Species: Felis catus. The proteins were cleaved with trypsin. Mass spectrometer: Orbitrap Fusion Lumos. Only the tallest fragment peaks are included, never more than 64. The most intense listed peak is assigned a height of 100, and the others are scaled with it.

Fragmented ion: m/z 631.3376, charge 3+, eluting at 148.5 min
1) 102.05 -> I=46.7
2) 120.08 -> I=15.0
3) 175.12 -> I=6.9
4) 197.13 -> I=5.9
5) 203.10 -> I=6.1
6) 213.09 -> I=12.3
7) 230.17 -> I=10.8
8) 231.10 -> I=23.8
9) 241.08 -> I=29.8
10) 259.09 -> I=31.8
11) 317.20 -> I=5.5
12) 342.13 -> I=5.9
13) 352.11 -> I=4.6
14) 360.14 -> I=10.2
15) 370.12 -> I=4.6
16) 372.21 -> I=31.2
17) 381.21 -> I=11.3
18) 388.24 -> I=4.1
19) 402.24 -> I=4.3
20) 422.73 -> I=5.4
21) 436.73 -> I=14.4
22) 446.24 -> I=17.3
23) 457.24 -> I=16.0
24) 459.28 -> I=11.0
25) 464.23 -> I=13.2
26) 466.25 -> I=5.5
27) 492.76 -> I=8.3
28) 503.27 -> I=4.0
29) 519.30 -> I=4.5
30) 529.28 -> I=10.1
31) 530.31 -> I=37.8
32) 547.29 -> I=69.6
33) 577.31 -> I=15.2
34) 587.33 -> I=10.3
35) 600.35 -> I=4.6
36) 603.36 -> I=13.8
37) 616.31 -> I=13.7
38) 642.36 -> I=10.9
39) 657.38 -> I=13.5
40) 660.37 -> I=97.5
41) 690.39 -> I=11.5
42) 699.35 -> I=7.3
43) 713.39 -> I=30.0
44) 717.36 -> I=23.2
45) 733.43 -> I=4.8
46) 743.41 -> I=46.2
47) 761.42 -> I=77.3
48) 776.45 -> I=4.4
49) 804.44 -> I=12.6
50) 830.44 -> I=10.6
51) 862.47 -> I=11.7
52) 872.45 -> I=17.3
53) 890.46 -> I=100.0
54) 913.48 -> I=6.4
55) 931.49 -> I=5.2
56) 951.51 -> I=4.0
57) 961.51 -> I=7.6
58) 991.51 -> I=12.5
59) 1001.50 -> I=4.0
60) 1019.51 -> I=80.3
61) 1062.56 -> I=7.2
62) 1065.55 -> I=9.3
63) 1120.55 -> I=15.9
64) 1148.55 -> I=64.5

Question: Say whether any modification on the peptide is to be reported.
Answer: Yes, this peptide carries a TMT 6/10/11-plex tag on the N-terminus.

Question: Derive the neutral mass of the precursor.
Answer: The m/z less the proton mass (1.00728), all multiplied by 3, is 1890.991 Da.

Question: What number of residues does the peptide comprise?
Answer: Length: 16 residues.

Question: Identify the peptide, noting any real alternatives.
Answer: [+229.1629]-AAEDTLTAEALLSAMR
Confidence: 99%

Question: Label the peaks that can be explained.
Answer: 102.05 imm(E), 372.21 y7-H2O++, 717.36 b5+, 577.31 y5+, 436.73 y8-H2O++, 616.31 b4+, 464.23 y4+, 690.39 y6+, 381.21 y7++, 230.17 tag ion, 830.44 b6+, 961.51 y9+, 699.35 b5-H2O+, 1062.56 y10+, 175.12 y1+, 913.48 b7-H2O+, 931.49 b7+

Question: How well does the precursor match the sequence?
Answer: Taking 631.3381 as the calculated m/z, the error equals -0.7 ppm.